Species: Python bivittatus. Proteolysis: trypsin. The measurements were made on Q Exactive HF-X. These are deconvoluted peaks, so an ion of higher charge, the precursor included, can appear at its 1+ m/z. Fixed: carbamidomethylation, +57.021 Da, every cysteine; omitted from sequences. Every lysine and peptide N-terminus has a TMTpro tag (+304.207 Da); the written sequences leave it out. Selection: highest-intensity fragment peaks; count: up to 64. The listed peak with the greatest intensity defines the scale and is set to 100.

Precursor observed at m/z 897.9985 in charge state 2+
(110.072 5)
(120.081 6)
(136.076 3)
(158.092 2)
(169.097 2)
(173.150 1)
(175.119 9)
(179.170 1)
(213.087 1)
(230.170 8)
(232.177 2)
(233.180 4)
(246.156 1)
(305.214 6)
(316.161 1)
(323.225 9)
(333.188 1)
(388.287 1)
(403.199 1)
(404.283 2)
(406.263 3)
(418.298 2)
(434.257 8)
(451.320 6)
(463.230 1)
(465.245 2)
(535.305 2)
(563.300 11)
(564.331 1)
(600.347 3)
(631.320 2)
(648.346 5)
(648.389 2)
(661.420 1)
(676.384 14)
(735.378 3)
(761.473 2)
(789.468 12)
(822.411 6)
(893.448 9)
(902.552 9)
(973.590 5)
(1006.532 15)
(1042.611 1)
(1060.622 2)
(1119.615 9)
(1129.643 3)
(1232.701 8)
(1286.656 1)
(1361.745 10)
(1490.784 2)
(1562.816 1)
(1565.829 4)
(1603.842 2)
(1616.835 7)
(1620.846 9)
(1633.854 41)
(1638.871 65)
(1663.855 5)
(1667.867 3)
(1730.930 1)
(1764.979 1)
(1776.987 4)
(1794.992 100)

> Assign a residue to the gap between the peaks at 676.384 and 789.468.
The residue mass of leucine or isoleucine (L/I) is 113.084, which matches the gap of 113.084.

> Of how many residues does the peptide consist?
Residue count: 14.

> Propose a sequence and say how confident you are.
EELILASSPAFSAR (near certain, 99%)

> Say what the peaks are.
120.08 Imm-F, 158.09 y1-NH3, 175.12 y1, 246.16 y2, 305.21 whole tag, 316.16 y3-NH3, 333.19 y3, 403.20 y8-NH3++, 406.26 a1, 434.26 b1, 463.23 y4-NH3, 535.31 a2, 563.30 b2, 631.32 y6-NH3, 648.35 y6, 648.39 a3, 676.38 b3, 735.38 y7, 761.47 a4, 789.47 b4, 822.41 y8, 893.45 y9, 902.55 b5, 973.59 b6, 1006.53 y10, 1042.61 b7-H2O, 1060.62 b7, 1119.62 y11, 1129.64 b8-H2O, 1232.70 y12, 1361.75 y13, 1794.99 precursor

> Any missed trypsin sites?
It has none.

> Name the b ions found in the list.
b1, b2, b3, b4, b5, b6 and b7.

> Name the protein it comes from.
protein kinase C (PKN1, A0A9F5N1V3), residues 294 to 307.